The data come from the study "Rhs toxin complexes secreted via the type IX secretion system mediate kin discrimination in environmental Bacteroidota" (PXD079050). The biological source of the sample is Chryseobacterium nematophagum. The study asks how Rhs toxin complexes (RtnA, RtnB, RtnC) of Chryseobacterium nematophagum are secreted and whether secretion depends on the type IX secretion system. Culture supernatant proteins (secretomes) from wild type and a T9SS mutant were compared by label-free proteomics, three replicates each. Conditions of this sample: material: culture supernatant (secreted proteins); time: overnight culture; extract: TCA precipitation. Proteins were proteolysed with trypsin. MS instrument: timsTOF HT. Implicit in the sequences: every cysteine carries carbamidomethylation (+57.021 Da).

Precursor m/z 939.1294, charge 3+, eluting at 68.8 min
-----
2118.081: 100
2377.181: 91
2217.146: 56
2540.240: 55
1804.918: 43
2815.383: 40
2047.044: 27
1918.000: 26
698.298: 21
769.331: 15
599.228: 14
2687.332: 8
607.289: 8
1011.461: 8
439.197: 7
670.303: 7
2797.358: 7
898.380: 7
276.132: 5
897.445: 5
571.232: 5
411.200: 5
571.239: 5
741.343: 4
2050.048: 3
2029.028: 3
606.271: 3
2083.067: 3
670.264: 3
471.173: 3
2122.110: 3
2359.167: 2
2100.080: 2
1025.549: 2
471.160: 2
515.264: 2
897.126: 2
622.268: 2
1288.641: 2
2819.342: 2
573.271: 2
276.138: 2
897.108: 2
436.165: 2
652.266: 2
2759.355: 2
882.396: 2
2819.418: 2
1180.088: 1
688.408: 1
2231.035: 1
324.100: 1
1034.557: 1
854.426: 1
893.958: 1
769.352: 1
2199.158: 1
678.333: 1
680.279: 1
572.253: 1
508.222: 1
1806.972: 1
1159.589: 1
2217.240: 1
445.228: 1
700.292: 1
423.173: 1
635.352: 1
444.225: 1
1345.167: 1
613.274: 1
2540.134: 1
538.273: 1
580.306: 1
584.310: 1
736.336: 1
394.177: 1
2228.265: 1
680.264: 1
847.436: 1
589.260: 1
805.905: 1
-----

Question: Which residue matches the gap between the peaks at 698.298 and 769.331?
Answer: Spacing 71.033 -> alanine (A), residue mass 71.037.

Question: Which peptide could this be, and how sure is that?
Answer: GAFYCVAELPVDDSEKFAQWLLEK - 0.99

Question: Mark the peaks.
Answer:
688.408	y5
1034.557	y8
854.426	y14(2+)
1804.918	y15
1918.000	y16
2047.044	y17
2118.081	y18
2217.146	y19
2377.181	y20
2687.332	y22
276.132	b3
439.197	b4
599.228	b5
698.298	b6
769.331	b7
898.380	b8
1011.461	b9
2540.240	b22
893.958	y15-18(2+)
2029.028	y17-18
2100.080	y18-18
2199.158	y19-18
2359.167	y20-18
1180.088	y20-18(2+)
680.279	b6-18
882.396	b16-18(2+)
571.232	a5
670.303	a6
741.343	a7
2815.383	precursor
324.100	internal YC
423.173	internal YCV
471.173	internal FYC

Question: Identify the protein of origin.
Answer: Pyridoxal phosphate-dependent aminotransferase (D1631_15985, A0A3M7TJX6), residues 320 to 343 (not unique: other genes encoding it, 1).